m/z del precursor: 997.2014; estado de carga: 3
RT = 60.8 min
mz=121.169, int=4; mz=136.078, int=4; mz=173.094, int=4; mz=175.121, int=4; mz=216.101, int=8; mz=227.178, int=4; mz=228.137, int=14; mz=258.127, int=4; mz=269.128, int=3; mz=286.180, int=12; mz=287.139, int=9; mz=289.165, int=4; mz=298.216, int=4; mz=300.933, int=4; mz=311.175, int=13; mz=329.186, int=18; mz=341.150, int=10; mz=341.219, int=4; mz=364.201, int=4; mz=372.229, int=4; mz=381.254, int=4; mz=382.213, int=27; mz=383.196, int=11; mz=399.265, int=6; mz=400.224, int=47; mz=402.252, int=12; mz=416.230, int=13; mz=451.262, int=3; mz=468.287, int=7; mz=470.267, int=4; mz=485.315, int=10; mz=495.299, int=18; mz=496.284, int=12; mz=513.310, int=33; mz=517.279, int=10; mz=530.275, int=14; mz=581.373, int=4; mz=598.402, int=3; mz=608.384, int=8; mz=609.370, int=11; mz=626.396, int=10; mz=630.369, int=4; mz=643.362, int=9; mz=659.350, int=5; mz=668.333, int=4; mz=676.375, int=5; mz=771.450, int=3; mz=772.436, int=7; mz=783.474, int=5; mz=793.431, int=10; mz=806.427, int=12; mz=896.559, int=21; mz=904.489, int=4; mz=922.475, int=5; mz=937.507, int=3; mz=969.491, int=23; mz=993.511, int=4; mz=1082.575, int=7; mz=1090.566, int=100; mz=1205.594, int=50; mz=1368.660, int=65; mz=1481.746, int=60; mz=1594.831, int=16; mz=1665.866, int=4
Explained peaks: 175.12 (y1), 416.23 (y4), 530.28 (y5), 643.36 (y6), 806.43 (y7), 969.49 (y8), 1082.58 (y9), 783.47 (b7), 896.56 (b8), 136.08 (immonium Y)
Peptide matches:
  KLVIDDVLPQDLVDENTIYYINPSGR, probability 0.90
Mods: none
Formula: C134H213N33O44
Calculated mass: 2988.5444 Da
Error: +12.7 ppm
Backbone bonds with an ion: 9 of 25
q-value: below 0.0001
Protein: S-adenosylmethionine synthase (metK, A0AB35G1F3)
Location: 207-232
Neutral mass: 2988.582 Da
Order not shown by the fragments: K1-V7, P9-T17, P23-G25
Likely also present: LNTAILYDPAEYIDLNR (2+), giving 228.14 (b2), 289.17 (y2), 329.19 (b3), 400.22 (b4), 402.25 (y3), 513.31 (b5), 517.28 (y4), 626.40 (b6), 630.37 (y5), 793.43 (y6), 904.49 (b8), 922.48 (y7), 993.51 (y8), 1090.57 (y9), 1205.59 (y10), 1368.66 (y11), 1481.75 (y12), 1594.83 (y13), 1665.87 (y14)

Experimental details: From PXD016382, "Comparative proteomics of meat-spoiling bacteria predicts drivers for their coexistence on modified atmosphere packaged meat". Conditions of this sample: material: bacterial cells; medium: meat simulation medium; time: exponential growth phase. Digestion of the proteins employed trypsin. Recorded with HCD fragmentation (instrument: Q Exactive HF-X).